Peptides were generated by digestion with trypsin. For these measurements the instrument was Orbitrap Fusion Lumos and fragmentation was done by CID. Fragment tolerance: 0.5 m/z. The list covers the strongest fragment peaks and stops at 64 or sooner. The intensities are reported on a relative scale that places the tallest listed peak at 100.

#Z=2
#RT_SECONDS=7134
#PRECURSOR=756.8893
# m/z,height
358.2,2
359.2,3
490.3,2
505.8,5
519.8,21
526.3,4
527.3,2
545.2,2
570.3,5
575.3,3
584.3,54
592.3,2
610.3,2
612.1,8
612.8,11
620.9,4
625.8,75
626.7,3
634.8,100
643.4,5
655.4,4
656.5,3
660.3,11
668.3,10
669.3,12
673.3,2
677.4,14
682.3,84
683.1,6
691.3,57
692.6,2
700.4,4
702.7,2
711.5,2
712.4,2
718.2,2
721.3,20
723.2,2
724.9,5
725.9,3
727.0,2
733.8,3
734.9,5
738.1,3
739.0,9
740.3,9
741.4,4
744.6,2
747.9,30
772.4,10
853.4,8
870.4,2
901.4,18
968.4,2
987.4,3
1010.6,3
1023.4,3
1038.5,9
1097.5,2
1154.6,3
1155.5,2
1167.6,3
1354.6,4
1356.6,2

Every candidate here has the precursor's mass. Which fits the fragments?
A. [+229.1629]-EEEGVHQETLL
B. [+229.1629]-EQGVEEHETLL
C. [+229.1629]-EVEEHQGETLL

Candidate B.

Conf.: 99%
Peak assignments:
ion	m/z
b9++	634.8
b10-H2O++	682.3
b9-H2O++	625.8
b10++	691.3
b8++	584.3
precursor-H2O++	747.9
b7++	519.8
b6	901.4
b5	772.4
b7	1038.5
b4	643.4
b3-H2O	526.3
y10	1154.6
a7	1010.6
b1	359.2
b8	1167.6
y10 isotope	1155.5